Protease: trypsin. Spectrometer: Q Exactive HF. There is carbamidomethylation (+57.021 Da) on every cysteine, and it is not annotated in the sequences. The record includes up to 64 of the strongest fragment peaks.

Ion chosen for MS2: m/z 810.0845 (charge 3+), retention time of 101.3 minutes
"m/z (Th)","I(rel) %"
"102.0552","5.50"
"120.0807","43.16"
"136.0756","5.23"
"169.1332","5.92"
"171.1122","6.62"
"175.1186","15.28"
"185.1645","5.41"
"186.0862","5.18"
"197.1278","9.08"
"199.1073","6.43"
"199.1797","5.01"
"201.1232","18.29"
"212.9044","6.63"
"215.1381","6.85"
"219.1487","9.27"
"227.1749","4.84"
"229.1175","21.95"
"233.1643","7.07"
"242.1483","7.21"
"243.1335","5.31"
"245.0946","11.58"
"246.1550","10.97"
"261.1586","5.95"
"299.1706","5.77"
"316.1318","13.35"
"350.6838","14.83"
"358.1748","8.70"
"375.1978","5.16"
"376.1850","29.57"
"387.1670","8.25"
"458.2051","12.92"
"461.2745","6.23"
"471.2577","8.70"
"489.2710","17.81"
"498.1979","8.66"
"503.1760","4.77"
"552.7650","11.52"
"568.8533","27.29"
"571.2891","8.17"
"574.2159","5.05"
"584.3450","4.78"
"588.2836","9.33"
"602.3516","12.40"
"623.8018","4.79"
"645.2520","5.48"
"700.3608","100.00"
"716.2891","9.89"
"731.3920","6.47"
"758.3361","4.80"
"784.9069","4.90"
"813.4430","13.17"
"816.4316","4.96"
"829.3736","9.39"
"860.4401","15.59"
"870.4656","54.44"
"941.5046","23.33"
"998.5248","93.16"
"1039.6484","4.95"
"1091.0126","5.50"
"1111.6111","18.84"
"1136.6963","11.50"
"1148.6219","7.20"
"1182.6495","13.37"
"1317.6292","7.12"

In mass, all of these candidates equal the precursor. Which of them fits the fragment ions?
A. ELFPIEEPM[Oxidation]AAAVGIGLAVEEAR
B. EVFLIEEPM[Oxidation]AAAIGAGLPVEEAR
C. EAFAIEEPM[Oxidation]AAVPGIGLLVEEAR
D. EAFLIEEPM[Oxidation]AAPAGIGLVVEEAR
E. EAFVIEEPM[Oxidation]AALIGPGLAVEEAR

(B)

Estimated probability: 99%
Fragment matches:
mz,ion
175.1186,y1 +R
246.1550,y2 +A
375.1978,y3 +E
700.3608,y6 +PVE
350.6838,y6^2
813.4430,y7 +L
870.4656,y8 +G
941.5046,y9 +A
471.2577,y9^2
998.5248,y10 +G
1111.6111,y11 +I
1182.6495,y12 +A
784.9069,y16^2
229.1175,b2 +EV
376.1850,b3 +F
489.2710,b4 +L
602.3516,b5 +I
731.3920,b6 +E
860.4401,b7 +E
1317.6292,b12
358.1748,b3-18
584.3450,b5-18
102.0552,a1
201.1232,a2
461.2745,a4
169.1332,int PV-28
171.1122,int IG
186.0862,int GAG
197.1278,int PV
199.1797,int LI-28
215.1381,int IE-28
227.1749,int LI
233.1643,int FL-28
242.1483,int AIG
243.1335,int IE
245.0946,int PM[Oxidation]
261.1586,int FL
299.1706,int IGAG
316.1318,int PM[Oxidation]A
387.1670,int PM[Oxidation]AA
458.2051,int PM[Oxidation]AAA
503.1760,int EEPM[Oxidation]
571.2891,int PM[Oxidation]AAAI
120.0807,F immonium